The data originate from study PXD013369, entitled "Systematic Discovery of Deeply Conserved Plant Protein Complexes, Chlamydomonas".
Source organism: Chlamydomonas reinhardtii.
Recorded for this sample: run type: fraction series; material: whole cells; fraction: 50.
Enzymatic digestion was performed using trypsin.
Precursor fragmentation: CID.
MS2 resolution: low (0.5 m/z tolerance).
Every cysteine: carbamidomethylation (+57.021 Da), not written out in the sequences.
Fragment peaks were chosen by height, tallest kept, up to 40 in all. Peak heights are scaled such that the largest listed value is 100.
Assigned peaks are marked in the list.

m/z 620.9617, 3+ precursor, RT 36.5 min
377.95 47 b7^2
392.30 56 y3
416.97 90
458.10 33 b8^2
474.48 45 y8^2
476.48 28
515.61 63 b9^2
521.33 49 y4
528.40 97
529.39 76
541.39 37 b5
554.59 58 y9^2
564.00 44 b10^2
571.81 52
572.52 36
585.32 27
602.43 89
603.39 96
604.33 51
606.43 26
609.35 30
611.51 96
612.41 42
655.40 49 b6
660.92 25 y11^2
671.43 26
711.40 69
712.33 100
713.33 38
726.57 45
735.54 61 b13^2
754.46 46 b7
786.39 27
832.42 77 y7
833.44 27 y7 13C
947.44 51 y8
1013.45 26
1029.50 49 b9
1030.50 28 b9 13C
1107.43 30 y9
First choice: RAEAINVCDPLTEGCR - very strong, 99%
Modifications: only the fixed ones | Chemical formula: C74H125N25O27S2 | Intensity explained: 43% | Taxon: Chlamydomonas reinhardtii | Order not fixed by the main ion series: R1-I5, L11-T12, G14-R16